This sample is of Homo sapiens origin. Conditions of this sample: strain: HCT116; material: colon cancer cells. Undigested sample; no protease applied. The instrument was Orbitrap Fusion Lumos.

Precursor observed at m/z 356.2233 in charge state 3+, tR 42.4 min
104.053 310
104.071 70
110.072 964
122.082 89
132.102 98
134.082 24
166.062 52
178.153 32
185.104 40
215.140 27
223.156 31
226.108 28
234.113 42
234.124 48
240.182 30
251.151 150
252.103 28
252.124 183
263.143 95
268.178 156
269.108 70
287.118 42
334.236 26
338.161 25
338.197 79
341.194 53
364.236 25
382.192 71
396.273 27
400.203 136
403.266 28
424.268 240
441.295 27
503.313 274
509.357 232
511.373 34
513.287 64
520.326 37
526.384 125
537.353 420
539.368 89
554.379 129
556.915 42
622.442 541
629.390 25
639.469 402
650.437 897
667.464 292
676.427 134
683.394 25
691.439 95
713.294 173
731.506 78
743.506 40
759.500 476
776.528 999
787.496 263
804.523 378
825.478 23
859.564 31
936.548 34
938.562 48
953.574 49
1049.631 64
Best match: KRVGLIHML (secure)
Elemental formula: C48H87N15O10S
Precursor error: -0.0 ppm
Matched intensity: 65%
Backbone bonds with an ion: 7 of 8
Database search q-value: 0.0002
From protein: Chitinase domain-containing protein 1 (CHID1, Q9BWS9)
Protein positions: 201-209
Precursor neutral mass: 1065.648 Da
Marked peaks: 132.102 -> y1, 263.143 -> y2, 400.203 -> y3, 513.287 -> y4, 683.394 -> y6, 938.562 -> y8, 441.295 -> b4, 554.379 -> b5, 667.464 -> b6, 334.236 -> b6^2+, 804.523 -> b7, 382.192 -> y3-H2O, 268.178 -> b2-NH3, 424.268 -> b4-NH3, 537.353 -> b5-NH3, 650.437 -> b6-NH3, 787.496 -> b7-NH3, 526.384 -> a5, 639.469 -> a6, 776.528 -> a7, 223.156 -> internal IH-CO, 251.151 -> internal IH, 269.108 -> internal HM, 364.236 -> internal LIH, 104.053 -> imm(M), 110.072 -> imm(H)